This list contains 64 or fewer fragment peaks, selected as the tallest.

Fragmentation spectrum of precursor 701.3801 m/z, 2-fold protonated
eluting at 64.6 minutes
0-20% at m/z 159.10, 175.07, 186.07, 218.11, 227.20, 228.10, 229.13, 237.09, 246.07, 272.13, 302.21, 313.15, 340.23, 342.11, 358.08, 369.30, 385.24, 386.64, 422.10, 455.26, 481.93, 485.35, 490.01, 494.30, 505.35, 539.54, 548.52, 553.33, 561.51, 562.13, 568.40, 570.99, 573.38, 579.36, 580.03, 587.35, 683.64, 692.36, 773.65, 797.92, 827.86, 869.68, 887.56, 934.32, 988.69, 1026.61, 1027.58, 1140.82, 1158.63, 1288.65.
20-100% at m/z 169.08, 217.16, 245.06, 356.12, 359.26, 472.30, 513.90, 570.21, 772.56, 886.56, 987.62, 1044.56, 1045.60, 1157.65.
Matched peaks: y1 at 175.07, a2 at 217.16, b2-H2O at 227.20, y2-NH3 at 229.13, b2 at 245.06, b3-H2O at 340.23, b3 at 358.08, y3 at 359.26, y7 2+ at 386.64, y4-NH3 at 455.26, y4 at 472.30, y9-H2O 2+ at 485.35, y9 2+ at 494.30, y10-H2O 2+ at 513.90, y11 2+ at 579.36, y5 at 587.35, parent-H2O 2+ at 692.36, y7 at 772.56, y7 isotope at 773.65, y8 at 886.56, y8 isotope at 887.56, y9 at 987.62, y9 isotope at 988.69, b10-NH3 or y10-H2O at 1026.61, y10 at 1044.56, y10 isotope at 1045.60, y11 at 1157.65, y11 isotope at 1158.63, y12 at 1288.65
Best hit: LMIGTNANDILAR, 99%
Share of listed intensity explained: 69% | Cleavages seen: 10 of 12 | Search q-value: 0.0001 | Residues whose order the peaks leave open: A7-N8, L11-A12

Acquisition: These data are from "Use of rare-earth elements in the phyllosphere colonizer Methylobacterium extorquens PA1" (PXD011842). This sample is of Methylorubrum extorquens PA1 origin. Sample conditions: strain: PA1; material: bacterial cells. Proteins were subjected to digestion with trypsin. Note that the data were acquired on Orbitrap Fusion with HCD fragmentation. Fragment masses are of low resolution, good to about 0.5 m/z.